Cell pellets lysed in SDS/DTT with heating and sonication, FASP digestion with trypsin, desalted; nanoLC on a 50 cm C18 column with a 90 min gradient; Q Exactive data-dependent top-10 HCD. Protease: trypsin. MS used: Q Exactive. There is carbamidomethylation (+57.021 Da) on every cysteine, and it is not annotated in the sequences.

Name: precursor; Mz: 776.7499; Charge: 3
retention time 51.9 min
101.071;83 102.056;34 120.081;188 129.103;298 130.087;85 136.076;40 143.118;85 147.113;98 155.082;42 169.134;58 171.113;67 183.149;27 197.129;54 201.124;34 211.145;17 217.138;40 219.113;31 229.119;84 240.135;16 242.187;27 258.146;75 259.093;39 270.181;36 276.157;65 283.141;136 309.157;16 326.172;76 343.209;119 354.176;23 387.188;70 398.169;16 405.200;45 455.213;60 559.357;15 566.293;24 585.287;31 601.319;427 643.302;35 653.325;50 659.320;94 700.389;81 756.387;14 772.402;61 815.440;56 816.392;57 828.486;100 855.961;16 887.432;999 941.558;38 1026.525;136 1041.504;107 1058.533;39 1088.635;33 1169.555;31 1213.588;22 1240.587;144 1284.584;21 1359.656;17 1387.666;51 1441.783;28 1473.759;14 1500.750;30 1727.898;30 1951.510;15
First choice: MIREEIDPGQAFIKVPVEEK
ID confidence: 99%
Molecular formula: C104H170N26O32S | Precursor mass error: +3.6 ppm | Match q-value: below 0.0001 | Protein match: CoA-transferase subunit beta (gctB, A0A0B7GUQ3) | Location: 247-266 | Stretches of unproven order: M1-R3, P8-G9, P16-V17
Peaks accounted for:
  101.07 Q immonium
  102.06 E immonium
  120.08 F immonium
  129.10 y1-H2O
  130.09 y1-NH3
  147.11 y1
  155.08 int PG
  169.13 int VP-CO
  197.13 int VP
  201.12 b3++
  217.14 a2
  219.11 int AF
  229.12 int ID
  242.19 int IK
  258.15 y2-H2O
  259.09 int EE
  276.16 y2
  283.14 int PGQ
  326.17 int IDP
  354.18 int PGQA
  387.19 y3-H2O
  398.17 int DPGQ
  405.20 y3
  455.21 int EIDP
  585.29 b10++
  601.32 y5
  659.32 b5
  700.39 y6
  772.40 b6
  828.49 y7
  855.96 b15-NH3++
  887.43 b7
  941.56 y8
  1041.50 b9
  1088.64 y9
  1169.56 b10
  1240.59 b11
  1387.67 b12
  1441.78 y13
  1500.75 b13
  1727.90 b15
Probably mixed in: GIVEEPIYSGFQSK, 2+, precursor 777.40. Ions: b2 171.11, b3 270.18, y5 566.29, y6 653.33, y7 816.39, y9 1026.53